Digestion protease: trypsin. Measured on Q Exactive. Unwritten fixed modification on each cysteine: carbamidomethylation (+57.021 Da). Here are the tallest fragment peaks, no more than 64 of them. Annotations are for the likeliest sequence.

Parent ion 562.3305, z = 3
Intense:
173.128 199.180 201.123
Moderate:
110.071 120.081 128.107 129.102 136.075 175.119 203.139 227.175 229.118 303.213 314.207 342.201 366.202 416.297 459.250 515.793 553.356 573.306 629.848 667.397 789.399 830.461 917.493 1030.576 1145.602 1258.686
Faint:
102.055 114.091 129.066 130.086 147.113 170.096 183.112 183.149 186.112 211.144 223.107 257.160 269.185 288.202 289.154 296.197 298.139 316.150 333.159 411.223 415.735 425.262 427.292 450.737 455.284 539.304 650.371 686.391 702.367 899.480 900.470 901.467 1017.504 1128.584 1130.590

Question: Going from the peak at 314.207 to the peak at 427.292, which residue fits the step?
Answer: The match is leucine or isoleucine (L/I): gap 113.085, residue mass 113.084.

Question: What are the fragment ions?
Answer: 147.113 = y1, 303.213 = y2, 416.297 = y3, 553.356 = y4, 667.397 = y5, 830.461 = y6, 415.735 = y6++, 917.493 = y7, 459.250 = y7++, 1030.576 = y8, 515.793 = y8++, 1145.602 = y9, 573.306 = y9++, 1258.686 = y10, 629.848 = y10++, 686.391 = y11++, 201.123 = b2, 314.207 = b3, 427.292 = b4, 129.102 = y1-H2O, 130.086 = y1-NH3, 650.371 = y5-NH3, 899.480 = y7-H2O, 900.470 = y7-NH3, 450.737 = y7-NH3++, 1128.584 = y9-NH3, 183.112 = b2-H2O, 296.197 = b3-H2O, 173.128 = a2, 199.180 = internal LI-CO, 227.175 = internal LI, 229.118 = internal LD, 298.139 = internal DLS-H2O, 316.150 = internal DLS, 342.201 = internal LLD, 455.284 = internal ILLD, 110.071 = immonium H, 136.075 = immonium Y, 901.467 = y7-NH3 isotope

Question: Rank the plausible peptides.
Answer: SLILLDLSYNHLRK
Conf.: 0.99

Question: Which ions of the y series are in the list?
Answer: y1, y2, y3, y4, y5, y6, y7, y8, y9, y10 and y11.

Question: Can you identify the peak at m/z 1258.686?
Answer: The ion at m/z 1258.686 is y10, corresponding to the last 10 residues (LDLSYNHLRK), charge 1+.